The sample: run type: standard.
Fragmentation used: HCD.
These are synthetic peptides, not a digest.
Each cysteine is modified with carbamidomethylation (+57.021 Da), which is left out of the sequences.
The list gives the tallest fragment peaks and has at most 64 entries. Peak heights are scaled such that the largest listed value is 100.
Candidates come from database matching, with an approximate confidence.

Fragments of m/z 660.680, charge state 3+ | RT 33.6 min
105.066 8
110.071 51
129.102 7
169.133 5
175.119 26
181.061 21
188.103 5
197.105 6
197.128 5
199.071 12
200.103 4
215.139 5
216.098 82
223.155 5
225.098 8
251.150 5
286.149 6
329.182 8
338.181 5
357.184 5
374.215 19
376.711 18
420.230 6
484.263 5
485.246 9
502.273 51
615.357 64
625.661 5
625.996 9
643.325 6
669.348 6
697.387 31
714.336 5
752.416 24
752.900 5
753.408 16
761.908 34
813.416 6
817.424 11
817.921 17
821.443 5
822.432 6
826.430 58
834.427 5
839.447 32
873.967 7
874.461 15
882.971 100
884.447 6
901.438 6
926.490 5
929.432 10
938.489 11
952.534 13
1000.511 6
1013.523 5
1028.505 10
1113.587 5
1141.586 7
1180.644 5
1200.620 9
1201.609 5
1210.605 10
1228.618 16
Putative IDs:
- SQLEEGREVLSHLQAQR, probability 0.99
PTMs: none
Chemical formula: C82H138N28O29
Theoretical neutral mass: 1979.0185 Da
Bond coverage: 13 of 16
Fragment ions: 175.119 is y1, 374.215 is y3, 502.273 is y4, 615.357 is y5, 752.416 is y6, 376.711 is y6++, 839.447 is y7, 420.230 is y7++, 952.534 is y8, 1180.644 is y10, 697.387 is y12++, 761.908 is y13++, 826.430 is y14++, 882.971 is y15++, 216.098 is b2, 329.182 is b3, 929.432 is b8, 1028.505 is b9, 1141.586 is b10, 1228.618 is b11, 286.149 is y2-NH3, 357.184 is y3-NH3, 484.263 is y4-H2O, 485.246 is y4-NH3, 821.443 is y7-H2O, 752.900 is y13-H2O++, 817.424 is y14-H2O++, 817.921 is y14-NH3++, 873.967 is y15-H2O++, 874.461 is y15-NH3++, 938.489 is y16-NH3++, 199.071 is b2-NH3, 1210.605 is b11-H2O, 188.103 is a2, 901.438 is a8, 1000.511 is a9, 1113.587 is a10, 1200.620 is a11, 197.105 is internal SH-CO, 200.103 is internal QA, 223.155 is internal HL-CO, 225.098 is internal SH, 251.150 is internal HL, 338.181 is internal LSH, 110.071 is imm H